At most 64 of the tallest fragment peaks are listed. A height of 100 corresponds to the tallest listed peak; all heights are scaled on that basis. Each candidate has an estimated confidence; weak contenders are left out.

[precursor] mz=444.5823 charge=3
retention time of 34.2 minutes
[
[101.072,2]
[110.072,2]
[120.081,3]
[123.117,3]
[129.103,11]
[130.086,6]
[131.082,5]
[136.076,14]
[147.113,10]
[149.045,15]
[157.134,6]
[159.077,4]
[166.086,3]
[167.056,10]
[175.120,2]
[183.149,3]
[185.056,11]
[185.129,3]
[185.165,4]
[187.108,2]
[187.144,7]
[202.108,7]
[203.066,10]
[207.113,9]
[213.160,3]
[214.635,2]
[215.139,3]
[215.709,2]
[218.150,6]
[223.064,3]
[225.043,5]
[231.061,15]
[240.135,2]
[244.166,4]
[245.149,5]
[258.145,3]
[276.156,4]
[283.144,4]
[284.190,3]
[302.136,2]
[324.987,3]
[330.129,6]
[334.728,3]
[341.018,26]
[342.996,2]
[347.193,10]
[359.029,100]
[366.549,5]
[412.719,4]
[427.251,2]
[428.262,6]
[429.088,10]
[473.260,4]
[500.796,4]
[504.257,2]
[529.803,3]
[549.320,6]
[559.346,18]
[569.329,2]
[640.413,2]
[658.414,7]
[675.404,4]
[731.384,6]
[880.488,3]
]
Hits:
1. AYPLSRPISEAK (high, 90%)
PTMs: none
Formula: C60H98N16O18
Precursor mass error: +0.4 ppm
Share of listed intensity explained: 18%
Backbone bonds with an ion: 5 of 11
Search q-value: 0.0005
Taxon: Ectocarpus siliculosus
Observed mass: 1330.725 Da
Stretches of unproven order: A1-Y2, L4-S9
Ion assignments: y1-18 129.103 | y1-17 130.086 | Imm-Y 136.076 | y1 147.113 | a2 207.113 | y2 218.150 | y3 347.193 | y10^3 366.549 | y9^2 500.796 | y10^2 549.320

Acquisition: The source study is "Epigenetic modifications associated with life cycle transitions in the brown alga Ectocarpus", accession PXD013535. Species of origin: Ectocarpus siliculosus. Recorded for this sample: strain: Ec32; material: histones from isolated nuclei; extract: acid-extracted histones, SDS-PAGE gel band, protease digest. enzyme=trypsin. Mass spectrometer Q Exactive HF-X, fragmentation HCD.